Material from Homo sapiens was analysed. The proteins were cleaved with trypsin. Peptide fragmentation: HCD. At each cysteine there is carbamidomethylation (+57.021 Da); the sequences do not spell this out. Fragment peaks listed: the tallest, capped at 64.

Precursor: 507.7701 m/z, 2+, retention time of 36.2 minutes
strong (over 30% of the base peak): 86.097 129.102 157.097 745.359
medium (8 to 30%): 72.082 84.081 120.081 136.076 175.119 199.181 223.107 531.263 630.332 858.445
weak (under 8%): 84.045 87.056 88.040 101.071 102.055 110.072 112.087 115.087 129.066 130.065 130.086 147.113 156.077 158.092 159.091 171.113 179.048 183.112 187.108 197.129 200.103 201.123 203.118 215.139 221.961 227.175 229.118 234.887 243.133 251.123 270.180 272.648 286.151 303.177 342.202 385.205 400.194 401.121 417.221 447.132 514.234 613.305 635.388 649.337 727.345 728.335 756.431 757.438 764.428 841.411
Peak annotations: 175.119 y1, 303.177 y2, 417.221 y3, 531.263 y4, 630.332 y5, 745.359 y6, 858.445 y7, 157.097 b1, 270.180 b2, 385.205 b3, 158.092 y1-NH3, 286.151 y2-NH3, 400.194 y3-NH3, 514.234 y4-NH3, 613.305 y5-NH3, 727.345 y6-H2O, 728.335 y6-NH3, 841.411 y7-NH3, 129.102 a1, 201.123 internal-LD-CO, 229.118 internal-LD, 72.082 immonium V, 84.045 immonium Q-NH3, 86.097 immonium L/I, 87.056 immonium N, 88.040 immonium D, 101.071 immonium Q, 112.087 immonium R-NH3
Top hit: [Carbamyl]-LLDVNNQR (confidence 0.99)
Elemental formula: C41H71N15O15; Share of listed intensity explained: 70%; Bonds covered: 7 of 7; Taxon: Homo sapiens; Order not fixed by the main ion series: none